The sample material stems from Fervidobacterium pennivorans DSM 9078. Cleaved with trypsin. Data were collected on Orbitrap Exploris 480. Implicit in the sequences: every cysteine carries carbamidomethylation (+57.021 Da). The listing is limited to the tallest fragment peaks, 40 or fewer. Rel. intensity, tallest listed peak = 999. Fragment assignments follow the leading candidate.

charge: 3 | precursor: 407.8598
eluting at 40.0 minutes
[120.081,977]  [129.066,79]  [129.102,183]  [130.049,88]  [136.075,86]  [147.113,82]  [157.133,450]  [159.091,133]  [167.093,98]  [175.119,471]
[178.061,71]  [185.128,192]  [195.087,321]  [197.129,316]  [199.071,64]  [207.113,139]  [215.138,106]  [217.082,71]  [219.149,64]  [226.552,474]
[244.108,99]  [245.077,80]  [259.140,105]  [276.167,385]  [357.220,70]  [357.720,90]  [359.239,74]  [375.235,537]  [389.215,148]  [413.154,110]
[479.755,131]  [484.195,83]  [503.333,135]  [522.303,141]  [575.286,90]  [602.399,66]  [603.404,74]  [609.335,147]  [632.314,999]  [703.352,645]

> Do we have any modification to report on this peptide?
Yes; dioxidation on W3.

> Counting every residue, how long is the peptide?
It has 10 residues.

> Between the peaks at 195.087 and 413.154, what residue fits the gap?
The residue mass of tryptophan (W) with dioxidation is 218.069, which matches the gap of 218.067.

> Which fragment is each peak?
F immonium 120.081, W immonium 159.091, a2 167.093, y1 175.119, b2 195.087, internal ES-H2O 199.071, internal ES 217.082, y2-NH3 259.140, y2 276.167, y3-H2O 357.220, y3 375.235, b3 413.154, b4 484.195, y4 522.303, y5 609.335

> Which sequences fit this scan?
GHW[+31.9898]AESFVTR
How sure: 90%

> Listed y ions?
y1, y2, y3, y4 and y5.